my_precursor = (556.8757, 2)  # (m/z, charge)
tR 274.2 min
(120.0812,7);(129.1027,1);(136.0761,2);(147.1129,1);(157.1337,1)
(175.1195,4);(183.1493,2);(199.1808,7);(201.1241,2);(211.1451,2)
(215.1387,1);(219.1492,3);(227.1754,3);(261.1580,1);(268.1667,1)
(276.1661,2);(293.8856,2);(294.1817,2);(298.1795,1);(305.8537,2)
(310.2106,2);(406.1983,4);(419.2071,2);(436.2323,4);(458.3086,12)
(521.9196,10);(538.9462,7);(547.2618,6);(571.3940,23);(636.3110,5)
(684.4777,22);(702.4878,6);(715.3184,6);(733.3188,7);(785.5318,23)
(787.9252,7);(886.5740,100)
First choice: LLTTLLALVR, 99%
Molecular formula: C52H97N13O13
Precursor mass error: +3.6 ppm
Bond coverage: 6 of 9
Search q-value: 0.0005
Precursor neutral mass: 1111.737 Da
Peak assignments:
m/z 886.5740: y8
m/z 785.5318: y7
m/z 571.3940: y5
m/z 684.4777: y6
m/z 458.3086: y4
m/z 199.1808: a2
m/z 175.1195: y1
m/z 227.1754: b2
m/z 310.2106: b3-H2O
m/z 215.1387: int(LT)

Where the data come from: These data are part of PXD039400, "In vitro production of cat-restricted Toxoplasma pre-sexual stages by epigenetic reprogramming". The study covers Homo sapiens and Toxoplasma gondii RH. Sample conditions: strain: RH AP2XII-1 mAID / AP2XI-2 mAID; material: infected human foreskin fibroblast cells; genotype: AP2XII-1 and AP2XI-2 conditional double knockdown (auxin-inducible degron); treatment: indole-3-acetic acid (AP2 depletion); time: 48 h; medium: DMEM with 10% fetal bovine serum. The proteins had been digested by trypsin. Acquisition instrument: Q Exactive HF.